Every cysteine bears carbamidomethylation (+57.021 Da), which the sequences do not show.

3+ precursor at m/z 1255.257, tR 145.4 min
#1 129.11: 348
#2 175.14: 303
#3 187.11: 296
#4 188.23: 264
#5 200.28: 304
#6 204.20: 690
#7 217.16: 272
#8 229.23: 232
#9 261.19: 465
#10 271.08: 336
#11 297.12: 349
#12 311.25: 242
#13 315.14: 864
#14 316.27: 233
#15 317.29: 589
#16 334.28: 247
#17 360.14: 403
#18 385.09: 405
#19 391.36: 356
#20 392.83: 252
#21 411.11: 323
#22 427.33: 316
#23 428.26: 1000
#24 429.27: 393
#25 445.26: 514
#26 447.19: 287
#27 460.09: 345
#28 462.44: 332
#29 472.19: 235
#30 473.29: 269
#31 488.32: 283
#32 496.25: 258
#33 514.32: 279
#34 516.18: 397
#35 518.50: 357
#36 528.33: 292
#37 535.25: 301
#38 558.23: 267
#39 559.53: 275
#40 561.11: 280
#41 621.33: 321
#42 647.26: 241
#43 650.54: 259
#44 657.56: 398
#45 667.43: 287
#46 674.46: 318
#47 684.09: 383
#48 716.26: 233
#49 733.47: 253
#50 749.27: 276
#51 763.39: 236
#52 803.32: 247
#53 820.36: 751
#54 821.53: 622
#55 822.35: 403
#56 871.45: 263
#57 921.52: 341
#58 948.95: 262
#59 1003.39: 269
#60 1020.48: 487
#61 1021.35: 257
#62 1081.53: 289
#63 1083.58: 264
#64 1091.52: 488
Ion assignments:
y2: 204.20
y3: 317.29
y4: 445.26
y5: 516.18
y7: 763.39
y8: 820.36
y10: 1020.48
y11: 1091.52
b3: 315.14
b4: 428.26
y1-H2O: 129.11
y2-NH3: 187.11
y8-NH3: 803.32
b3-H2O: 297.12
b5-NH3: 558.23
b9-H2O or y10-NH3: 1003.39
b4 M+1: 429.27
y10 M+1: 1021.35
Ranked matches:
- NTVLM(ox)PSYVNIGAYVDEGTMVDTWATVGSCAQIGK, 55%
- NTVLMPSYVNIGAYVDEGTM(ox)VDTWATVGSCAQIGK, 35%
Observed mass: 3762.749 Da

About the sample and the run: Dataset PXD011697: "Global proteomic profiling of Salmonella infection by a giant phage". Sample details: organism: Salmonella enterica serovar Typhimurium; material: cells; medium: M9CA medium with glucose. The digestion used trypsin. Instrument = Orbitrap Fusion Lumos. The fragment scans are low resolution (about ±0.5 m/z).